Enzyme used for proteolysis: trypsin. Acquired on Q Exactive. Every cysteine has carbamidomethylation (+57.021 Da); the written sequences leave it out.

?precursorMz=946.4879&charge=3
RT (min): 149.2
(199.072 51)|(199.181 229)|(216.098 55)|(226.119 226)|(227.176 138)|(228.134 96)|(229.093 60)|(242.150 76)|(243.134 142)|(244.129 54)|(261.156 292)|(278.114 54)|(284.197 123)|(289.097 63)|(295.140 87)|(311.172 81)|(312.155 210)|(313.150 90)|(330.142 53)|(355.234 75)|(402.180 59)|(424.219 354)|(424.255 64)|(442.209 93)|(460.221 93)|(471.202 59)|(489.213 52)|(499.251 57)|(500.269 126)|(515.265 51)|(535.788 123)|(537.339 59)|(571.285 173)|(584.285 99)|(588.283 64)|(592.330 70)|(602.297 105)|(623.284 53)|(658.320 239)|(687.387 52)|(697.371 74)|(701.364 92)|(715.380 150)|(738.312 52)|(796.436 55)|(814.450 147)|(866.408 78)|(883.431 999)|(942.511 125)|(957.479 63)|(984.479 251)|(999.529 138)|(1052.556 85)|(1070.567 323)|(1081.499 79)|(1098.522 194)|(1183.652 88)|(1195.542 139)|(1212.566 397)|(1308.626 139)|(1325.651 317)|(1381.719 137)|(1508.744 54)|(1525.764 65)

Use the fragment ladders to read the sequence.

From precursor m/z 946.4879 and charge 3+, the neutral mass comes to 2836.442 Da.

y ladder from the C-terminus, baseline water + proton = 19.018:
y2 261.156: +242.138 = a mass that would fit E + L/I, or K + N
y3 424.219: +163.063 = Y
y4 571.285: +147.066 = F
y5 658.320: +87.035 = S
y7 883.431: +225.111 = a mass that would fit P + Q
y8 984.479: +101.048 = T
y9 1098.522: +114.043 = N
y10 1212.566: +114.044 = N
y11 1325.651: +113.085 = L/I
y13 1525.764: +200.113 = a mass that would fit L/I + S, or T + V
MH+ exceeds the last y ion by 1311.69, corresponding to a gap (residues unknown)

b ions, from the N-terminus, starting at a proton (1.007):
b2 227.176: +226.169 = perhaps L/I + L/I
b3 284.197: +57.021 = G
b4 355.234: +71.037 = A
b5 515.265: +160.031 = C(+57.02)
b6 602.297: +87.032 = S
b7 715.380: +113.083 = L/I
b8 814.450: +99.070 = V
b9 942.511: +128.061 = Q
b10 999.529: +57.018 = G
b11 1070.567: +71.038 = A
b12 1183.652: +113.085 = L/I

From b 1183.652, y 1525.764 and the neutral mass: 129.04 = E

Partial sequence: [226.169]GACSLVQGALE[200.113]LNNT[225.111]SFY[242.138]. L stands for leucine or isoleucine, which have the same mass.

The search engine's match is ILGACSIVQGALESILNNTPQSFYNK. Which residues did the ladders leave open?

226.169 Da is IL, whose residues add up to 226.168.
200.113 Da is SI, whose residues add up to 200.116.
225.111 Da is PQ, whose residues add up to 225.111.
242.138 Da is NK, whose residues add up to 242.138.
Its calculated mass is 2836.443 Da, and the precursor gives 2836.442.

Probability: 99%
Peaks accounted for: 883.431 -> y7 | 1212.566 -> y10 | 424.219 -> y3 | 1070.567 -> b11 | 1325.651 -> y11 | 261.156 -> y2 | 984.479 -> y8 | 658.320 -> y5 | 199.181 -> a2 | 226.119 -> internal PQ | 1098.522 -> y9 | 571.285 -> y4 | 715.380 -> b7 | 814.450 -> b8 | 243.134 -> internal LE | 1195.542 -> y10-NH3 | 1308.626 -> y11-NH3 | 227.176 -> b2 | 999.529 -> b10 | 1381.719 -> b14-H2O | 942.511 -> b9 | 284.197 -> b3 | 602.297 -> b6 | 584.285 -> b6-H2O | 228.134 -> internal VQ | 460.221 -> internal CSIV | 313.150 -> internal NTP | 1183.652 -> b12 | 295.140 -> internal NTP-H2O | 1052.556 -> b11-H2O | 1081.499 -> y9-NH3 | 866.408 -> y7-NH3 | 242.150 -> internal LGA | 355.234 -> b4 | 697.371 -> b7-H2O | 1525.764 -> y13 | 289.097 -> internal GAC | 229.093 -> internal NN | 402.180 -> internal LGAC | 216.098 -> internal NT | 796.436 -> b8-H2O | 1508.744 -> y13-NH3 | 244.129 -> y2-NH3 | 278.114 -> internal YN | 623.284 -> internal PQSFY | 330.142 -> internal NNT | 687.387 -> a7 | 515.265 -> b5